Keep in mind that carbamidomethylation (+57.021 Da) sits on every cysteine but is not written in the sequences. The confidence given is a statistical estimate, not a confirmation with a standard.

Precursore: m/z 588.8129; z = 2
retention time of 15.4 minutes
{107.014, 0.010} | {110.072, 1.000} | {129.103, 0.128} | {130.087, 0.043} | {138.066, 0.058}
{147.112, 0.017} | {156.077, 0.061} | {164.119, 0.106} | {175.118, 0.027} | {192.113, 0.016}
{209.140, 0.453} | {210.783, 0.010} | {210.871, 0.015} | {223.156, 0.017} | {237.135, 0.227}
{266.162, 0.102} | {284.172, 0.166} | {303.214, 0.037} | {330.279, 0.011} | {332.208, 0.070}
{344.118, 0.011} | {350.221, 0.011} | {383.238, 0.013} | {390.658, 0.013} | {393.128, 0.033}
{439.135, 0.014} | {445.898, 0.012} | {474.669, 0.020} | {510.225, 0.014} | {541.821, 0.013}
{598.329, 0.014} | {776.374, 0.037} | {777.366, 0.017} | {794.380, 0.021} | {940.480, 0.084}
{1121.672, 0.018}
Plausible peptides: {"HVLNDNTVHK": "99%"}
Monoisotopic mass: 1175.6047 Da | Precursor mass error: +5.5 ppm | Cleavages seen: 6 of 9 | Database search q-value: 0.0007 | Source protein: Alcohol dehydrogenase iron-type/glycerol dehydrogenase GldA domain-containing protein (HMPREF9195_02382, A0AA87TDX6) | Position in protein: 295-304 | Order not fixed by the main ion series: H1-V2, N4-D5, N6-T7
Peak identities:
147.112  y1
284.172  y2
383.238  y3
598.329  y5
940.480  y8
237.135  b2
350.221  b3
794.380  b7
129.103  y1-H2O
130.087  y1-NH3
266.162  y2-H2O
332.208  b3-H2O
776.374  b7-H2O
777.366  b7-NH3
209.140  a2
344.118  internal-NDN
110.072  immonium H

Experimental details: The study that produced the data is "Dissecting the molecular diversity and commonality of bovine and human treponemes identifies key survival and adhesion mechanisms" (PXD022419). Experimental condition: material: cell pellet. Protease: trypsin. MS used: Q Exactive.